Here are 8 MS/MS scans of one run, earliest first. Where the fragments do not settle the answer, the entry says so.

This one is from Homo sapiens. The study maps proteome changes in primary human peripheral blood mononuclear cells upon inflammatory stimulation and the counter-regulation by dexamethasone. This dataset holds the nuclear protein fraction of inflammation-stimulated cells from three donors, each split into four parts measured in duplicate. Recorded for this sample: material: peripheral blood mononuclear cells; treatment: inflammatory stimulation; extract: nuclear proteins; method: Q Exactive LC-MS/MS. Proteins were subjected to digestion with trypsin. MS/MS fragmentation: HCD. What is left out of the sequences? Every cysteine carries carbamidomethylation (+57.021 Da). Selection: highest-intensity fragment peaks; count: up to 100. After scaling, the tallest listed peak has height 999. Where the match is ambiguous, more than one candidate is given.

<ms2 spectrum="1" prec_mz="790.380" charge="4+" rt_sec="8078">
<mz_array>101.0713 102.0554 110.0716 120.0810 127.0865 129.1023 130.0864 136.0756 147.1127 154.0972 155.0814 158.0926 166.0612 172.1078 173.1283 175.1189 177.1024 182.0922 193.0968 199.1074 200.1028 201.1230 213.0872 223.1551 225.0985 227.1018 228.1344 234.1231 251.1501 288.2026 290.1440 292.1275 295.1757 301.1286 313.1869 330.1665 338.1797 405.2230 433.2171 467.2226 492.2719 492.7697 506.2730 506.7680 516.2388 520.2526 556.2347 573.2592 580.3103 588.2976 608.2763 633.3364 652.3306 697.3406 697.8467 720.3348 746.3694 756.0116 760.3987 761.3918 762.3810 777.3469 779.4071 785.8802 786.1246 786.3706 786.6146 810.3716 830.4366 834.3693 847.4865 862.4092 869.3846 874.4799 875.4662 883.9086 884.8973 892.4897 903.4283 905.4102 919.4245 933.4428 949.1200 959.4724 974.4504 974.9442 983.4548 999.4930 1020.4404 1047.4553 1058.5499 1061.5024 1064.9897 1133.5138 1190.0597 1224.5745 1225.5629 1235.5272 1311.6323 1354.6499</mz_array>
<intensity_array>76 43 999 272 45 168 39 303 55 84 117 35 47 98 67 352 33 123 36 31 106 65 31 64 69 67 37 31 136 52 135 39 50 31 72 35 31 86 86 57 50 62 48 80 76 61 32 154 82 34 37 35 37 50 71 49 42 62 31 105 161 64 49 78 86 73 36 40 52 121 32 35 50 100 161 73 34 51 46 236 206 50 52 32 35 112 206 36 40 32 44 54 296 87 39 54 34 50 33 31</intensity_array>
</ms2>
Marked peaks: 101.0713 -> a1, 102.0554 -> imm(E), 110.0716 -> imm(H), 120.0810 -> imm(F), 127.0865 -> internal GP-CO, 136.0756 -> imm(Y), 155.0814 -> internal GP, 158.0926 -> y1-NH3, 172.1078 -> a2, 173.1283 -> internal SL-CO, 175.1189 -> y1, 182.0922 -> b2-H2O, 199.1074 -> internal PE-CO, 200.1028 -> b2, 201.1230 -> internal SL, 223.1551 -> internal LH-CO, 225.0985 -> internal HS, 227.1018 -> internal PE, 251.1501 -> internal LH, 290.1440 -> y2, 292.1275 -> internal YQ, 295.1757 -> b3-H2O, 301.1286 -> internal HY, 313.1869 -> b3, 330.1665 -> internal SLE, 338.1797 -> internal LHS, 433.2171 -> b4-NH3, 467.2226 -> internal HSLE, 506.2730 -> b9-H2O++, 506.7680 -> b9-NH3++, 516.2388 -> y4, 520.2526 -> b5-NH3, 556.2347 -> y5-NH3, 573.2592 -> y5, 588.2976 -> b10-NH3++, 633.3364 -> b6-NH3, 652.3306 -> b11-NH3++, 720.3348 -> y6, 756.0116 -> y20+++, 761.3918 -> b7-H2O, 762.3810 -> b7-NH3, 777.3469 -> y7, 779.4071 -> b7, 785.8802 -> precursor-NH3++++, 786.1246 -> precursor-NH3++++ isotope, 786.3706 -> precursor-NH3++++ 2nd isotope, 786.6146 -> precursor-NH3++++ 3rd isotope, 810.3716 -> y15++, 834.3693 -> y8, 862.4092 -> b23+++, 874.4799 -> b8-H2O, 875.4662 -> b8-NH3, 883.9086 -> y16++, 892.4897 -> b8, 903.4283 -> y24+++, 905.4102 -> y9, 919.4245 -> y17++, 949.1200 -> y25+++, 974.4504 -> y18-H2O++, 974.9442 -> y18-NH3++, 983.4548 -> y18++, 1020.4404 -> y10, 1064.9897 -> y19++, 1133.5138 -> y20++, 1190.0597 -> y21++, 1235.5272 -> y12, 1354.6499 -> y24++
Possible sequences:
- QALHSLELHYQAFLRDSQDAGGFGPEDR at M+1 | 90%
Theoretical neutral mass: 3156.5013 Da | Matched intensity: 81% | Bonds covered: 20 of 27

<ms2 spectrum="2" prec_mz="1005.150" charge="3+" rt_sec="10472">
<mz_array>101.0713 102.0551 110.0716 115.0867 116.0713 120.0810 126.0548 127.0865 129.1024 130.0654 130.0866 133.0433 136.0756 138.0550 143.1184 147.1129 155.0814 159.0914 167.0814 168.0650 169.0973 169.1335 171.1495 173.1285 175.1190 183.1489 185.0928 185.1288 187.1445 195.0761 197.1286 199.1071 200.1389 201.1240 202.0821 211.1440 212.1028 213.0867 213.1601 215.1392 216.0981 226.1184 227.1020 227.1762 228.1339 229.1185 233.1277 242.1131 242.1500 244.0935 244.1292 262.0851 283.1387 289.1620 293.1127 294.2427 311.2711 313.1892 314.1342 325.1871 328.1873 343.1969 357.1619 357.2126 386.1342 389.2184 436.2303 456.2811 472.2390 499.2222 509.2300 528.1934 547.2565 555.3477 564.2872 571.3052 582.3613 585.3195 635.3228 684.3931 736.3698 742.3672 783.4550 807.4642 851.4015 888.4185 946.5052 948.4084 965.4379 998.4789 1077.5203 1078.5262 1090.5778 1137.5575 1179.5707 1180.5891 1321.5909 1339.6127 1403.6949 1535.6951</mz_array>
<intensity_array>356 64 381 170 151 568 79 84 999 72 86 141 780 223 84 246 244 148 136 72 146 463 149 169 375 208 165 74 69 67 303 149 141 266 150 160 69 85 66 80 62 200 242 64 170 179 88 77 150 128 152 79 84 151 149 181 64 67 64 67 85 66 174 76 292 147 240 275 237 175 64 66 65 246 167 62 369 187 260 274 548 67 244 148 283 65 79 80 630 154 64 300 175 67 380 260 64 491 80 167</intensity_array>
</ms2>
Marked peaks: 101.0713 -> imm(Q), 102.0551 -> imm(E), 120.0810 -> imm(F), 133.0433 -> imm(C(cam)), 136.0756 -> imm(Y), 175.1190 -> y1, 201.1240 -> a2, 229.1185 -> b2, 289.1620 -> y2, 328.1873 -> internal DLV, 357.2126 -> b3, 436.2303 -> y3, 456.2811 -> internal KDLV, 472.2390 -> b4, 547.2565 -> y4-NH3, 564.2872 -> y4, 585.3195 -> b5, 635.3228 -> y5, 684.3931 -> b6, 736.3698 -> y6, 783.4550 -> b7, 851.4015 -> y7, 948.4084 -> y8-NH3, 965.4379 -> y8, 1078.5262 -> y9, 1179.5707 -> y10, 1321.5909 -> y11-H2O, 1339.6127 -> y11
Possible sequences:
- DIKDLVVYENSSNPVCTLNDTAQFNR at M+1 | 70%
- DIKDLVVYEN[Deamidated]SSNPVCTLNDTAQFNR | 10%
- DIKDLVVYENSSN[Deamidated]PVCTLNDTAQFNR | 10%

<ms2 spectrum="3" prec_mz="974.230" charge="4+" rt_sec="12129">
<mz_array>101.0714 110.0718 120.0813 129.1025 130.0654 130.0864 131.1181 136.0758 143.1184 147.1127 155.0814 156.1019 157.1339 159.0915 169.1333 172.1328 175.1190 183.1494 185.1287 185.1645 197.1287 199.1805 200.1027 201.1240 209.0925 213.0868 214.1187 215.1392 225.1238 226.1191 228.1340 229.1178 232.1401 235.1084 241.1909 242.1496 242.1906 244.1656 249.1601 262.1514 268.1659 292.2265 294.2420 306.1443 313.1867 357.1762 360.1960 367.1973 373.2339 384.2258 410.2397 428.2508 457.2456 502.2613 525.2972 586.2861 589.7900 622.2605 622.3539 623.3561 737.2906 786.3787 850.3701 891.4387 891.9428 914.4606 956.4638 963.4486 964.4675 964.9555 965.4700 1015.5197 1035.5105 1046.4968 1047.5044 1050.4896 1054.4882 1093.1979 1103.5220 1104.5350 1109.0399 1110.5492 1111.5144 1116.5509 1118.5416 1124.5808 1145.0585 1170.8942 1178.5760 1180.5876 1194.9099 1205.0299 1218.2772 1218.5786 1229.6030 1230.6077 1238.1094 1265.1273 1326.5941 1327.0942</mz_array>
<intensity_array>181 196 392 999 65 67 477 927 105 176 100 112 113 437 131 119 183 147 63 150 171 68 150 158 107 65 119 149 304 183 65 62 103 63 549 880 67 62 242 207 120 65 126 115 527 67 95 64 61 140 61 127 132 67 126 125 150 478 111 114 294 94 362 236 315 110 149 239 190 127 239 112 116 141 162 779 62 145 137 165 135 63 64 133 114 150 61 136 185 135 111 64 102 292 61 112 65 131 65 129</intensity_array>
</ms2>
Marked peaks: 101.0714 -> imm(Q), 136.0758 -> imm(Y), 159.0915 -> imm(W), 175.1190 -> y1, 225.1238 -> b2-NH3, 242.1496 -> b2, 262.1514 -> y2, 306.1443 -> internal AAY, 313.1867 -> b3, 357.1762 -> internal DIQ, 367.1973 -> b4-NH3, 384.2258 -> b4, 589.7900 -> y10++, 622.2605 -> y5, 737.2906 -> y6, 786.3787 -> b15-NH3++, 850.3701 -> y7, 963.4486 -> y8, 1015.5197 -> b27+++, 1035.5105 -> y26+++, 1050.4896 -> y9, 1104.5350 -> b11, 1109.0399 -> b20++, 1116.5509 -> y29+++, 1145.0585 -> y19-NH3++, 1170.8942 -> y30+++, 1178.5760 -> y10, 1218.2772 -> y32+++
Possible sequences:
- LQAAYAGDKADDIQKREN[Deamidated]EVLEAWKSLLDACESR | 55%
- LQAAYAGDKADDIQ[Deamidated]KRENEVLEAWKSLLDACESR | 25%
- LQAAYAGDKADDIQKRENEVLEAWKSLLDACESR at M+1 | 10%

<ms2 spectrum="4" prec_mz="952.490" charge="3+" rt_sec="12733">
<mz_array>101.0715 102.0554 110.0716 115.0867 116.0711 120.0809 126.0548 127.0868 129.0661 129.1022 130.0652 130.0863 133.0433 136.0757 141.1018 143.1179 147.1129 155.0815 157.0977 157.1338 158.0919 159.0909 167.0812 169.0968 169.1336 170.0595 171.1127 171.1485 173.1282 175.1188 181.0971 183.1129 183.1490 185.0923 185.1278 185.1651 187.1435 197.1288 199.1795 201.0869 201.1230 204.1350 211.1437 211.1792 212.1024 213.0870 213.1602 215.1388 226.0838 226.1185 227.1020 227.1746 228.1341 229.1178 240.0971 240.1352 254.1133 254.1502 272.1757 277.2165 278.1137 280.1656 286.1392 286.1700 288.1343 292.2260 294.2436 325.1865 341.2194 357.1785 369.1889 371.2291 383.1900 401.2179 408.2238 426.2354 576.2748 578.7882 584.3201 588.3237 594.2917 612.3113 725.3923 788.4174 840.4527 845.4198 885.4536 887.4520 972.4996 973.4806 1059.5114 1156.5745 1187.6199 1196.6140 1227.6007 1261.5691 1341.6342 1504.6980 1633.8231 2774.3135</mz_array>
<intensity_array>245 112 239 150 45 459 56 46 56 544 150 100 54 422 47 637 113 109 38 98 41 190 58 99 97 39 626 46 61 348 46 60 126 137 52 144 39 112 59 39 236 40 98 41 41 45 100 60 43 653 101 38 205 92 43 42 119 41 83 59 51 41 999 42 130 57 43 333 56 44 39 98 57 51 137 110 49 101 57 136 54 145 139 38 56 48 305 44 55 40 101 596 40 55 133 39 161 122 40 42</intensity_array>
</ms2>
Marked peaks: 101.0715 -> imm(Q), 102.0554 -> imm(E), 110.0716 -> imm(H), 136.0757 -> imm(Y), 143.1179 -> a2, 158.0919 -> y1-NH3, 159.0909 -> imm(W), 171.1127 -> b2, 175.1188 -> y1, 286.1392 -> b3, 325.1865 -> internal PQV, 341.2194 -> internal IVQ, 401.2179 -> internal TWI, 426.2354 -> internal PQVT, 578.7882 -> y10++, 588.3237 -> y4, 612.3113 -> internal PQVTW, 725.3923 -> internal PQVTWI, 885.4536 -> y7, 972.4996 -> y8, 1059.5114 -> y9, 1156.5745 -> y10, 1227.6007 -> y11, 1341.6342 -> y12, 1504.6980 -> y13
Possible sequences:
- GLDLPQVTWIVQYNAPSSPAEYIHR at M+1 | 90%
Theoretical neutral mass: 2853.4450 Da | Matched intensity: 49% | Bonds covered: 11 of 24

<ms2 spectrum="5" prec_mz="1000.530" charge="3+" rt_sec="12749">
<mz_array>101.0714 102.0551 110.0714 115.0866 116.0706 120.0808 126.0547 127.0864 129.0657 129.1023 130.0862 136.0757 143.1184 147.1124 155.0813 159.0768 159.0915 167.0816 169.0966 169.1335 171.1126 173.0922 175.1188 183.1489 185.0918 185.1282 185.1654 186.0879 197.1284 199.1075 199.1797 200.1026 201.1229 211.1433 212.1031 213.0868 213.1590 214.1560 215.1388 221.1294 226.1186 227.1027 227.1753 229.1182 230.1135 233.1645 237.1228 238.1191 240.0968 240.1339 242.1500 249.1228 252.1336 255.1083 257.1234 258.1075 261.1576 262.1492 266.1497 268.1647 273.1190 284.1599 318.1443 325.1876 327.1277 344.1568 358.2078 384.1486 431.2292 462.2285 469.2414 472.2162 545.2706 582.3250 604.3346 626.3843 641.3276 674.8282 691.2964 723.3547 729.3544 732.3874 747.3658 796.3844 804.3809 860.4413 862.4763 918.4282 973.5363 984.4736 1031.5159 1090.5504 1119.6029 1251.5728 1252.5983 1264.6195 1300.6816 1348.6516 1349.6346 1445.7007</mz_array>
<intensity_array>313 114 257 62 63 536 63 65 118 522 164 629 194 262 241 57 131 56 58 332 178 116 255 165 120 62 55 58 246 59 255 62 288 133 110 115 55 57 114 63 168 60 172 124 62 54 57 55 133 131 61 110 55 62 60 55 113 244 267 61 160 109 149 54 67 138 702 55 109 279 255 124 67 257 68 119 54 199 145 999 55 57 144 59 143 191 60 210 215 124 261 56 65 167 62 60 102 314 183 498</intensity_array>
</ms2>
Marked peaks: 101.0714 -> imm(Q), 102.0551 -> imm(E), 120.0808 -> imm(F), 136.0757 -> imm(Y), 175.1188 -> y1, 199.1797 -> a2, 227.1753 -> b2, 252.1336 -> internal PPG, 255.1083 -> internal SAN-H2O, 262.1492 -> y2, 266.1497 -> internal PVS-H2O, 273.1190 -> internal SAN, 284.1599 -> internal PVS, 318.1443 -> internal PGY, 325.1876 -> internal NLP, 431.2292 -> internal PGYL, 462.2285 -> y4, 469.2414 -> internal PVSAN, 545.2706 -> internal PGYLN, 582.3250 -> internal PVSANL, 604.3346 -> b5, 674.8282 -> y12++, 691.2964 -> y6, 723.3547 -> y13++, 732.3874 -> b6, 804.3809 -> y7, 860.4413 -> b7, 918.4282 -> y8, 973.5363 -> b8, 1031.5159 -> y9, 1348.6516 -> y12, 1445.7007 -> y13
Possible sequences:
- IITFEQQLPVSANLPPGYLNLNDAESR | 90%
Theoretical neutral mass: 2998.5400 Da | Matched intensity: 48% | Bonds covered: 14 of 26

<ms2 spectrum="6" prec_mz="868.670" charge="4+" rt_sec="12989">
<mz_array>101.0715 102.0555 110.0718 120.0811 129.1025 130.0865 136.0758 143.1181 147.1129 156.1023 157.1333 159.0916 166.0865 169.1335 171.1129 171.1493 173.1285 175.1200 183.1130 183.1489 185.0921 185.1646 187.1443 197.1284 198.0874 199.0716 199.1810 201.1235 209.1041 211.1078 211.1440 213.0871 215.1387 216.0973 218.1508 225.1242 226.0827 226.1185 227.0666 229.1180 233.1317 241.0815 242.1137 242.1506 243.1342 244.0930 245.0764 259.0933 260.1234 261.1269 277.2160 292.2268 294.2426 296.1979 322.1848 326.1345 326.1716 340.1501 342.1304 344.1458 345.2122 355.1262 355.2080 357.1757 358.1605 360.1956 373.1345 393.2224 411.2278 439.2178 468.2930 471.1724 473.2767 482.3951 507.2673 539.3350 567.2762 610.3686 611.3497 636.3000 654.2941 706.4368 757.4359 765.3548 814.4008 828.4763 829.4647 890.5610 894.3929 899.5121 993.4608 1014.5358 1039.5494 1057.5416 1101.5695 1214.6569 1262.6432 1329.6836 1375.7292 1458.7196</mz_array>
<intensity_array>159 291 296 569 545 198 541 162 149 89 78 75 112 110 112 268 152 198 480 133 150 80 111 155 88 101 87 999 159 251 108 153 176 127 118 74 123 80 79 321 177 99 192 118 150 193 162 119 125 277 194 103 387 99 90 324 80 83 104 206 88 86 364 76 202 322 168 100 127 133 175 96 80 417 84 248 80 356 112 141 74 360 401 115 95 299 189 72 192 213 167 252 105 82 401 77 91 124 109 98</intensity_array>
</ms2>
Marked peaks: 101.0715 -> imm(Q), 102.0555 -> a1, 110.0718 -> imm(H), 120.0811 -> imm(F), 129.1025 -> y1-H2O, 130.0865 -> y1-NH3, 147.1129 -> y1, 201.1235 -> a2, 211.1078 -> b2-H2O, 218.1508 -> y2, 229.1180 -> b2, 242.1137 -> internal GSP, 322.1848 -> internal ALH, 326.1345 -> b3-H2O, 340.1501 -> internal IED-H2O, 342.1304 -> internal PDE, 344.1458 -> b3, 355.1262 -> internal EEN-H2O, 355.2080 -> y3, 357.1757 -> internal DLQ, 358.1605 -> internal IED, 373.1345 -> internal EEN, 393.2224 -> internal AALH, 439.2178 -> b4-H2O, 468.2930 -> y4, 471.1724 -> internal PDEE, 539.3350 -> y5, 567.2762 -> b5-H2O, 610.3686 -> y6, 757.4359 -> y7, 828.4763 -> y8, 899.5121 -> y9, 1014.5358 -> y10, 1039.5494 -> b10-H2O, 1057.5416 -> b10, 1101.5695 -> y11, 1214.6569 -> y12, 1329.6836 -> y13, 1458.7196 -> y14
Possible sequences:
- EVDLQSLKGSPDEENEEIEDLSDAAFAALHAK at M+1 | 90%
Theoretical neutral mass: 3469.6373 Da | Matched intensity: 49% | Bonds covered: 17 of 31

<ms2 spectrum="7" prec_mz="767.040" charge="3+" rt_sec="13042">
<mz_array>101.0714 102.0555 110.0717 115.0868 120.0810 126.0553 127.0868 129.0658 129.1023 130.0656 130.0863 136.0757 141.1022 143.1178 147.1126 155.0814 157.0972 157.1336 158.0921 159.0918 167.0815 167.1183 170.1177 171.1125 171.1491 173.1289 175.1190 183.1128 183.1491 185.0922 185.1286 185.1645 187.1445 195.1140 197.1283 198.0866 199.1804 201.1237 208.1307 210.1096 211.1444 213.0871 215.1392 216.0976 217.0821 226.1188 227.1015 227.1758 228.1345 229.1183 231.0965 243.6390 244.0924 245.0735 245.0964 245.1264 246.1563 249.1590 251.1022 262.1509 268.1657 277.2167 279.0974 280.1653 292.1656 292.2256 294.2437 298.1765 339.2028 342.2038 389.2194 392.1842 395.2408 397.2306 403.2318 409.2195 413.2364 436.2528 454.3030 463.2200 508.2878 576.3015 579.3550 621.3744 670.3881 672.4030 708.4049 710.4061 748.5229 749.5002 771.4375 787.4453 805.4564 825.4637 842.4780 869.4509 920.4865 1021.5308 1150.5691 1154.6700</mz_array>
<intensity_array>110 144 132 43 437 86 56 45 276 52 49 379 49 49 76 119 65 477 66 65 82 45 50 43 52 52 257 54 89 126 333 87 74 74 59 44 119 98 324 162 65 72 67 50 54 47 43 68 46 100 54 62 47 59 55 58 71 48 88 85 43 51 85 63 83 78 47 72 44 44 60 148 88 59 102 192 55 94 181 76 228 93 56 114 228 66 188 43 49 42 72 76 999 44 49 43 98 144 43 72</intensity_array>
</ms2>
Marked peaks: 102.0555 -> imm(E), 120.0810 -> imm(F), 136.0757 -> imm(Y), 157.0972 -> internal PS-CO, 157.1336 -> a2, 158.0921 -> y1-NH3, 167.0815 -> internal PS-H2O, 167.1183 -> b2-H2O, 173.1289 -> internal SL-CO, 175.1190 -> y1, 183.1128 -> internal SL-H2O, 185.0922 -> internal PS, 185.1286 -> b2, 199.1804 -> internal LL-CO, 201.1237 -> internal SL, 213.0871 -> internal DP, 217.0821 -> internal N[Deamidated]T, 227.1758 -> internal LL, 229.1183 -> internal LD, 231.0965 -> internal TE, 245.1264 -> y2-NH3, 251.1022 -> internal DY-CO, 262.1509 -> y2, 279.0974 -> internal DY, 280.1653 -> internal PSL-H2O, 298.1765 -> internal PSL, 342.2038 -> internal LLD, 392.1842 -> internal LDY, 403.2318 -> y7++, 409.2195 -> y3, 413.2364 -> b4, 508.2878 -> y4, 576.3015 -> b5, 621.3744 -> y5, 708.4049 -> y6, 787.4453 -> y7-H2O, 805.4564 -> y7, 920.4865 -> y8, 1021.5308 -> y9, 1150.5691 -> y10
Possible sequences:
- ALLDYLDEN[Deamidated]TETDPSLVFSR | 80%
- ALLDYLDENTETDPSLVFSR at M+1 | 20%

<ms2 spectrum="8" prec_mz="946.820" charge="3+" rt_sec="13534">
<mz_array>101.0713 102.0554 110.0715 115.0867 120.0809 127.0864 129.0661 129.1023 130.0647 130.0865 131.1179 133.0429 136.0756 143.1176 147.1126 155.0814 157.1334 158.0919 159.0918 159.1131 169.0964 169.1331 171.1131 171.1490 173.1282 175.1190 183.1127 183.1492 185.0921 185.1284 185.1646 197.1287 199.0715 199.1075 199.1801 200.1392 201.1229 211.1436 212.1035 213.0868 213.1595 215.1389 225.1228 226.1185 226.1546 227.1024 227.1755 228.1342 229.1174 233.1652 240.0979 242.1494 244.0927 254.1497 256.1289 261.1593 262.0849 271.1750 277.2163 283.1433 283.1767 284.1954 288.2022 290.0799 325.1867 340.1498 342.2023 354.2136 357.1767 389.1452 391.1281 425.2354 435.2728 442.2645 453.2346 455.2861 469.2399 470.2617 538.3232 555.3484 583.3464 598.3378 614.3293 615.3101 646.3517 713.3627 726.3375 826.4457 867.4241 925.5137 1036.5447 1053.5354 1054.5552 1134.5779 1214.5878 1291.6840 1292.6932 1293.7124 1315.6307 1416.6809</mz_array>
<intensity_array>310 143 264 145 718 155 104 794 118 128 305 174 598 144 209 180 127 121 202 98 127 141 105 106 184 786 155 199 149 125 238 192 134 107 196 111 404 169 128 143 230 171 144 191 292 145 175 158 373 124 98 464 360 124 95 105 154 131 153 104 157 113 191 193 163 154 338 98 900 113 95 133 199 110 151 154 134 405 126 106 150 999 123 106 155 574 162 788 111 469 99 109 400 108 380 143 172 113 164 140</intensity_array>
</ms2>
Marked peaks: 101.0713 -> imm(Q), 102.0554 -> imm(E), 120.0809 -> imm(F), 127.0864 -> internal GP-CO, 133.0429 -> imm(C(cam)), 136.0756 -> imm(Y), 143.1176 -> internal LG-CO, 155.0814 -> internal GP, 158.0919 -> y1-NH3, 171.1131 -> internal LG, 175.1190 -> y1, 185.1646 -> internal VL-CO, 199.1801 -> internal LL-CO, 200.1392 -> internal KA, 201.1229 -> internal DL-CO, 213.1595 -> internal VL, 225.1228 -> b2-NH3, 226.1546 -> internal PK, 227.1755 -> internal LL, 229.1174 -> internal DL, 233.1652 -> internal FL-CO, 242.1494 -> b2, 244.0927 -> internal QD, 261.1593 -> internal FL, 262.0849 -> internal TC, 271.1750 -> y2-NH3, 283.1767 -> internal GPK, 284.1954 -> internal LLG, 288.2022 -> y2, 290.0799 -> internal CE, 340.1498 -> b3-NH3, 342.2023 -> internal DLL, 354.2136 -> internal GPKA, 357.1767 -> b3, 391.1281 -> internal TCE, 435.2728 -> y3, 442.2645 -> a4, 453.2346 -> b4-NH3, 455.2861 -> internal DLLL, 470.2617 -> b4, 555.3484 -> a5, 583.3464 -> b5, 598.3378 -> y4, 713.3627 -> y5, 826.4457 -> y6, 925.5137 -> y7, 1036.5447 -> y8-H2O, 1054.5552 -> y8, 1214.5878 -> y9, 1293.7124 -> b12, 1315.6307 -> y10, 1416.6809 -> y11
Possible sequences:
- LQDLLLGPKADEQTTCEVLDYFLR at M+1 | 90%
Theoretical neutral mass: 2836.4317 Da | Matched intensity: 66% | Bonds covered: 16 of 23